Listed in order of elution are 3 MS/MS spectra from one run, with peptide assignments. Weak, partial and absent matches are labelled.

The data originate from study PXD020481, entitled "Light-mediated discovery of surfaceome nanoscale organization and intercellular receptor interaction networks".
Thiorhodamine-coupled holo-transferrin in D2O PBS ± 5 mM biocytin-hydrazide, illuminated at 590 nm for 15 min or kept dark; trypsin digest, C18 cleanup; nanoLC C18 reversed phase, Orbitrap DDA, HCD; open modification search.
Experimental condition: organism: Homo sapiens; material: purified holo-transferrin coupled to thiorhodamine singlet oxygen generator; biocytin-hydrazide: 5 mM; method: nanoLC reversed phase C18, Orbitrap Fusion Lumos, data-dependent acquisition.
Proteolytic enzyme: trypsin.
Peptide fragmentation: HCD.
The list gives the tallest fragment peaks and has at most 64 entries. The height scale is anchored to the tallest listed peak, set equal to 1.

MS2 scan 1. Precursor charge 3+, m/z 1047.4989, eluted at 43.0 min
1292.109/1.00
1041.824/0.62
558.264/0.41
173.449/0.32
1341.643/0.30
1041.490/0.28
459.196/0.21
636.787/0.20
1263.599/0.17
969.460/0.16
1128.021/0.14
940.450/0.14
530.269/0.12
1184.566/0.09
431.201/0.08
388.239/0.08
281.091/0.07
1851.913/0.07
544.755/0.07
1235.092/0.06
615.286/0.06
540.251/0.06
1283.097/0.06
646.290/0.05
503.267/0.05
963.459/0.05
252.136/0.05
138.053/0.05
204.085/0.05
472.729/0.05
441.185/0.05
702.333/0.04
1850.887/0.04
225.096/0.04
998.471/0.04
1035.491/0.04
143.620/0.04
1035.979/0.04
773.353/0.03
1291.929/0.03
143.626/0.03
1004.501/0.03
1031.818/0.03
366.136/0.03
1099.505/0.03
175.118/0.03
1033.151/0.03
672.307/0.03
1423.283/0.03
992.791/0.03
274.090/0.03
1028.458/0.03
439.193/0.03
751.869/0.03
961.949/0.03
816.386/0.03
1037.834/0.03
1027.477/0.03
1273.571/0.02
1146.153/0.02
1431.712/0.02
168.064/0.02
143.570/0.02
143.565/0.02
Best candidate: FSSHVGGTLGQFYQEVLW(ox)GSPAASDDGRR, probability 0.90
Marked peaks: 175.118 = y1, 225.096 = int(SH), 252.136 = y4^2, 388.239 = y3, 431.201 = a4, 439.193 = int(QFY), 441.185 = b4-18, 459.196 = b4, 472.729 = y9^2, 503.267 = y4, 530.269 = a5, 540.251 = b5-18, 544.755 = y11^2, 558.264 = b5, 615.286 = b6, 636.787 = y12-18^2, 672.307 = b7, 702.333 = y13^2, 751.869 = y14^2, 773.353 = b8, 816.386 = y15^2, 940.450 = y26^3, 961.949 = y17^2, 969.460 = y27^3, 998.471 = y28^3, 1035.491 = y18^2, 1041.490 = precursor-18^3, 1041.824 = precursor-17^3, 1099.505 = y19^2, 1128.021 = y20^2, 1184.566 = y21^2, 1235.092 = y22^2, 1263.599 = y23^2, 1283.097 = y24-18^2, 1292.109 = y24^2, 1341.643 = y25^2, 1850.887 = b17

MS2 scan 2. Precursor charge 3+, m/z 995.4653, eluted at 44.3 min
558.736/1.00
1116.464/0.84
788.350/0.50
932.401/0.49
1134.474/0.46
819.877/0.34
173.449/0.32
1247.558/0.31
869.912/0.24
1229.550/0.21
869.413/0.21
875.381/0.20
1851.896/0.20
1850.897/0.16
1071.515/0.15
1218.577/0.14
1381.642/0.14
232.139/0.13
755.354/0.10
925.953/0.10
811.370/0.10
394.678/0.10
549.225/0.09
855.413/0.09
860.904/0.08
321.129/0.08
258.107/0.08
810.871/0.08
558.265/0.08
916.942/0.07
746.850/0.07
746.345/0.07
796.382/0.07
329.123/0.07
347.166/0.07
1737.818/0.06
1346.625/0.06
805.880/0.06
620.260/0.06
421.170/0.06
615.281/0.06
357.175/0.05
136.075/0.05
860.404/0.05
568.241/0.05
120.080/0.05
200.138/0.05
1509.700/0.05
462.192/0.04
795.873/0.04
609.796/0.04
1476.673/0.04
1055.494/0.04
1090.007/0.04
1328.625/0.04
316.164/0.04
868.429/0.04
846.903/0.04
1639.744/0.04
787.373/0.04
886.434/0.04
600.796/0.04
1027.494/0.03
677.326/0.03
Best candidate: FSSHVGGTLGQFYQEVLW(ox)GSPAASDDGR, probability 0.90
Marked peaks: 120.080 = Imm-F, 136.075 = Imm-Y, 232.139 = y2, 258.107 = int(QE), 316.164 = int(LW(ox)), 347.166 = y3, 357.175 = int(QEV), 394.678 = y8^2, 421.170 = int(YQE), 462.192 = y4, 549.225 = y5, 558.265 = b5, 558.736 = y11-18^2, 568.241 = int(FYQE), 600.796 = b12-18^2, 609.796 = b12^2, 615.281 = b6, 620.260 = y6, 746.345 = b14-18^2, 746.850 = b14-18^2 iso1, 755.354 = b14^2, 788.350 = y8, 810.871 = b15-18^2, 811.370 = b15-17^2, 819.877 = b15^2, 860.404 = b16-18^2, 860.904 = b16-17^2, 868.429 = b9-18, 869.413 = b16^2, 869.912 = b16^2 iso1, 875.381 = y9, 886.434 = b9, 916.942 = b17-18^2, 925.953 = b17^2, 932.401 = y10, 1055.494 = b19^2, 1071.515 = b11, 1090.007 = b20-18^2, 1116.464 = y11-18, 1134.474 = y11, 1218.577 = b12, 1229.550 = y12-18, 1247.558 = y12, 1328.625 = y13-18, 1346.625 = y13, 1381.642 = b13, 1509.700 = b14, 1737.818 = b16, 1850.897 = b17, 1851.896 = b17 iso1

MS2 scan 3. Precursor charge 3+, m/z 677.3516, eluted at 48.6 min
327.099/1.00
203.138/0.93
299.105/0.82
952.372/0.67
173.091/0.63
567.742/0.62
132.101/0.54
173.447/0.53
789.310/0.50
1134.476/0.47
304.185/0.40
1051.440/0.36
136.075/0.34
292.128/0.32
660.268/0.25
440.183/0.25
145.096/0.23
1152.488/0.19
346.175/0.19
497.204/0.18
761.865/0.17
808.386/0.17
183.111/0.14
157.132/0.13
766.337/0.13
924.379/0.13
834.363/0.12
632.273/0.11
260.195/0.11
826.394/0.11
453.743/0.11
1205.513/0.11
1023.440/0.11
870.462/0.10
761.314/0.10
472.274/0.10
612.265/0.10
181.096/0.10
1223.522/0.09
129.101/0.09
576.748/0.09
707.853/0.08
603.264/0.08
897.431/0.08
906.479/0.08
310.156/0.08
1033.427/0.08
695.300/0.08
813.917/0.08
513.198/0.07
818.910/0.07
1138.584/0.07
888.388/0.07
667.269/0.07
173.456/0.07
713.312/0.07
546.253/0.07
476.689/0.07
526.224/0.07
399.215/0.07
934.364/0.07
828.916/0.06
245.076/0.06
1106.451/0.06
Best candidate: none found